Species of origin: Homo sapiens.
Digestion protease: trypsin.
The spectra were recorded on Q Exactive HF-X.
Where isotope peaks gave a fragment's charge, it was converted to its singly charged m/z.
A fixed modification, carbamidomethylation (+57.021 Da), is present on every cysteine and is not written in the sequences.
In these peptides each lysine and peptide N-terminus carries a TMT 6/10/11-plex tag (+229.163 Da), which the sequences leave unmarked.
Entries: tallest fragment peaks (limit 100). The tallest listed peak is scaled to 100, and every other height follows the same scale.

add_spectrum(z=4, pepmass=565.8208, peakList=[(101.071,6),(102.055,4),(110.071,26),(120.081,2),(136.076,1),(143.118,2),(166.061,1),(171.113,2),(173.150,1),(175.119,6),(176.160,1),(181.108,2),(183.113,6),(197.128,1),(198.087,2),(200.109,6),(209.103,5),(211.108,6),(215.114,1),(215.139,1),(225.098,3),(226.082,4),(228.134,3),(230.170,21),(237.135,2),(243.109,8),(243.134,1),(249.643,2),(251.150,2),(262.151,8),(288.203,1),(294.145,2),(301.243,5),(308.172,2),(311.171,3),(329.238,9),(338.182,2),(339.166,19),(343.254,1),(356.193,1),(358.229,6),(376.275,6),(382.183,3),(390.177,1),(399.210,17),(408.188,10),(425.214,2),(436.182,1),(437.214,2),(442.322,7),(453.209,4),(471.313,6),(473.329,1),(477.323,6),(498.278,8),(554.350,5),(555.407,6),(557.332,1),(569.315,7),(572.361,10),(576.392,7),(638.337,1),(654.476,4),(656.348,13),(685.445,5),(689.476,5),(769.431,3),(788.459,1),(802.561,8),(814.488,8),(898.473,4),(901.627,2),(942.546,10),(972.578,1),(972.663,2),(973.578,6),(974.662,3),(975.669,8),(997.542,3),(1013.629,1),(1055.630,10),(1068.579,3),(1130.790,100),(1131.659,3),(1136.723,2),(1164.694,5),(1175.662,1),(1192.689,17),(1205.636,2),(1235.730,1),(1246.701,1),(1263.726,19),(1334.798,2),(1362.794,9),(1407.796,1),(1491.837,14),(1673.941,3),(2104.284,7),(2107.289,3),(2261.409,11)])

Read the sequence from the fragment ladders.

Precursor neutral mass is 2259.254 Da (m/z 565.8208, charge state 4+).

We read the y series from the C-terminus, starting from water plus a proton (19.018):
y1 175.119: +156.101 = R
y2 262.151: +87.032 = S
y3 399.210: +137.059 = H
y4 498.278: +99.068 = V
y5 569.315: +71.037 = A
y6 656.348: +87.033 = S
y7 769.431: +113.083 = L/I
y8 898.473: +129.042 = E
y9 997.542: +99.069 = V
y10 1068.579: +71.037 = A
y11 1205.636: +137.057 = H
From the final y ion to the whole peptide (MH+): 1054.63 = an unresolved gap

The b-ion series, read from the N-terminus, with a start of 1.007 (one proton):
b1 358.229: +357.222 = Q with the terminal +229.16
b2 471.313: +113.084 = L/I
b3 572.361: +101.048 = T
b4 685.445: +113.084 = L/I
b5 814.488: +129.043 = E
b6 942.546: +128.058 = Q
b7 1055.630: +113.084 = L/I
b8 1192.689: +137.059 = H
b9 1263.726: +71.037 = A
b10 1362.794: +99.068 = V
b11 1491.837: +129.043 = E

With a calculated mass of 2259.254 Da, QLTLEQLHAVEISAVHSR is the matched peptide. The steps do not tell L from I, so the letters chosen there are not shown by the ladders.

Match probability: 99%
Explained peaks: 101.071 is imm. Q, 102.055 is imm. E, 110.071 is imm. H, 175.119 is y1, 200.109 is y3++, 230.170 is intact tag, 249.643 is y4++, 262.151 is y2, 308.172 is int HAV, 358.229 is b1, 382.183 is y3-NH3, 399.210 is y3, 437.214 is int HAVE, 471.313 is b2, 498.278 is y4, 554.350 is b3-H2O, 569.315 is y5, 572.361 is b3, 638.337 is y6-H2O, 656.348 is y6, 685.445 is b4, 769.431 is y7, 814.488 is b5, 898.473 is y8, 942.546 is b6, 997.542 is y9, 1055.630 is b7, 1068.579 is y10, 1164.694 is a8, 1175.662 is b8-NH3, 1192.689 is b8, 1205.636 is y11, 1235.730 is a9, 1246.701 is b9-NH3, 1263.726 is b9, 1334.798 is a10, 1362.794 is b10, 1491.837 is b11, 1673.941 is b13-H2O